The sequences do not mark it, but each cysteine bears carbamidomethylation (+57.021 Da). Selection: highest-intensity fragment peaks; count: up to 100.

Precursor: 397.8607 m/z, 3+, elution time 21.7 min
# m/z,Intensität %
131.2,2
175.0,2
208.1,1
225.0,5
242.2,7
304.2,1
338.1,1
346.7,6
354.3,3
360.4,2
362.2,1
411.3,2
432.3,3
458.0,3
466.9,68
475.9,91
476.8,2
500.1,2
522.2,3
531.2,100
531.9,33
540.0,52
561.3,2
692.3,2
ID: IQEEMEKER, good, 90%
Elemental formula: C48H82N14O19S
Intensity explained: 61%
Bonds covered: 6 of 8
Observed mass: 1190.560 Da
Peak assignments:
- 225.0: b2-NH3+
- 242.2: b2+
- 346.7: y5++
- 360.4: y8+++
- 411.3: y6++
- 432.3: y3+
- 466.9: y7-H2O++
- 475.9: y7++
- 540.0: y8++
- 561.3: y4+
- 692.3: y5+

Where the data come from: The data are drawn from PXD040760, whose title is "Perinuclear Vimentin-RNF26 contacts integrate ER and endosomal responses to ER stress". Organism: Homo sapiens. Sample conditions: material: gel band from GST pull-down; extract: in-gel tryptic digest of silver-stained SDS-PAGE band. Protein cleavage by trypsin. Note that the data were acquired on LTQ FT Ultra with CID fragmentation. Fragments were measured at unit resolution, so match them within 0.5 m/z.